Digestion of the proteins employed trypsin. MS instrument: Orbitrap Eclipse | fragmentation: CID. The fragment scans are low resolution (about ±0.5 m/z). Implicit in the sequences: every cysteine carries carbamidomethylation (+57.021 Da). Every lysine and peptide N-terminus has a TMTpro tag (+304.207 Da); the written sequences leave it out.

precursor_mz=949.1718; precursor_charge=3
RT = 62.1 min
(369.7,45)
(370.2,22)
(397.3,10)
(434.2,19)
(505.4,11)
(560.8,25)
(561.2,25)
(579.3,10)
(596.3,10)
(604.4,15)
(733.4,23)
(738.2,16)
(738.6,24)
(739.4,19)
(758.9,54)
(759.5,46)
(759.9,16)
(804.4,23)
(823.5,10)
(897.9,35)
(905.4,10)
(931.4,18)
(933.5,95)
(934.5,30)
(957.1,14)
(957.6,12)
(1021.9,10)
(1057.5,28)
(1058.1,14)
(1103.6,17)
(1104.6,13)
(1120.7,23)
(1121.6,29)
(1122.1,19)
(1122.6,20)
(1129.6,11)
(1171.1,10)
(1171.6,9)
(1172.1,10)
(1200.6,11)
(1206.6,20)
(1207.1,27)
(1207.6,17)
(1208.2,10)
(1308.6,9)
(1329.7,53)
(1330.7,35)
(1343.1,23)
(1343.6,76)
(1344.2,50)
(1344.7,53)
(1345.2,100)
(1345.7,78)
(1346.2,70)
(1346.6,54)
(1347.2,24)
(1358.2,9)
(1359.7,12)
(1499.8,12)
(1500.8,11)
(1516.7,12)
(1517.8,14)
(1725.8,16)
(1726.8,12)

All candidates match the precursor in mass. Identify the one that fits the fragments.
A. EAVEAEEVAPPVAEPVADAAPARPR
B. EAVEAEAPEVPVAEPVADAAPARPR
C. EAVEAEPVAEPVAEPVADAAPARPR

C: EAVEAEPVAEPVAEPVADAAPARPR. b and y ions matched to peaks: 21 for A, 21 for B and 24 for C.

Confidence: secure, 99%
Ions assigned:
y7 2+: 369.7
b1: 434.2
b2: 505.4
y5-NH3: 579.3
y5: 596.3
b3: 604.4
b4: 733.4
y7: 738.6
y15 2+: 758.9
b5: 804.4
y16 2+: 823.5
b6: 933.5
b6 isotope: 934.5
y19 2+: 957.1
y20 2+: 1021.9
y21 2+: 1057.5
y11-NH3: 1103.6
y11-NH3 isotope: 1104.6
y11: 1120.7
y22 2+: 1121.6
b8: 1129.6
y23 2+: 1171.1
b9: 1200.6
y24 2+: 1207.1
b10: 1329.7
b10 isotope: 1330.7
b14: 1725.8
b14 isotope: 1726.8